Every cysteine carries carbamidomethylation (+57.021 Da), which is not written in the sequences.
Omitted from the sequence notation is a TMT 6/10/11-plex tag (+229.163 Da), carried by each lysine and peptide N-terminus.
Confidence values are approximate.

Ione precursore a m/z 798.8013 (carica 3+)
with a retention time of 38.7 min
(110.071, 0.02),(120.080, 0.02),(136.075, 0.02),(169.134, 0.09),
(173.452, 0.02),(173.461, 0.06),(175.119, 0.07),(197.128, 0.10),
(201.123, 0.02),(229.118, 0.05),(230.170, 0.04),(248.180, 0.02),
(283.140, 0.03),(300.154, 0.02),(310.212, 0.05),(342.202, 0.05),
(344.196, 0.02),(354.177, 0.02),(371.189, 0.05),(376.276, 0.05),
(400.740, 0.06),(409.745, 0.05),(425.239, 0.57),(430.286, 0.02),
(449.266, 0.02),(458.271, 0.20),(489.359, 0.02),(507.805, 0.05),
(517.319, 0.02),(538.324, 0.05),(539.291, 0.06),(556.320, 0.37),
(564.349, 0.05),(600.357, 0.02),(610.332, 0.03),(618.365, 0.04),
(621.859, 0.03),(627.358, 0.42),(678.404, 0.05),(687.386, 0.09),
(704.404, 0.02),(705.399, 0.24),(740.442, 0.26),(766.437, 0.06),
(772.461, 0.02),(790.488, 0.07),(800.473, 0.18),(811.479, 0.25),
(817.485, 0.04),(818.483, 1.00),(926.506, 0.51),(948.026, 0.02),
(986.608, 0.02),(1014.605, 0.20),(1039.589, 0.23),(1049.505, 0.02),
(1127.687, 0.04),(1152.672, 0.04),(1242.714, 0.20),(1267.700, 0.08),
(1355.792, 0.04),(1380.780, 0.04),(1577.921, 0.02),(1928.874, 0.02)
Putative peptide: SISTSLPVLDLIDAIAPNAVR (confidence 99%)
PTMs: only the fixed ones
Formula: C104[13C]4H185N26[15N]O33
Theoretical neutral mass: 2393.3733 Da
Intensity explained: 86%
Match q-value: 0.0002
Protein match: Plastin-1 (PLS1, Q14651)
Organism: Homo sapiens
Precursor neutral mass: 2393.382 Da
Order not shown by the fragments: S1-I2, P7-V8, P17-V20
Matched peaks:
169.13: internal-PV-CO
175.12: y1
197.13: internal-PV
201.12: internal-IS
229.12: internal-LD
230.17: whole tag
283.14: internal-APN
300.15: internal-IDA
310.21: internal-LPV
342.20: internal-LDL
354.18: internal-APNA
371.19: internal-DAIA
425.24: internal-PVLD
430.29: b2
517.32: b3
538.32: internal-PVLDL
539.29: y5-NH3
556.32: y5
600.36: b4-H2O
610.33: y6-NH3
618.37: b4
627.36: y6
687.39: b5-H2O
705.40: b5
740.44: y7
790.49: a6
800.47: b6-H2O
811.48: y8
818.48: b6
926.51: y9
986.61: a8
1014.61: b8
1039.59: y10
1127.69: b9
1152.67: y11
1242.71: b10
1267.70: y12
1355.79: b11
1380.78: y13

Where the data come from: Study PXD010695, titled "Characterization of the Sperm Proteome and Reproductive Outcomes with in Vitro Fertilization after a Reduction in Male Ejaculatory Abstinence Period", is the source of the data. The sample analysed here came from Homo sapiens. Recorded for this sample: material: sperm from semen; clinical group: normal. Digestion: trypsin. The fragmentation method was HCD, and the measurements were made on Orbitrap Fusion.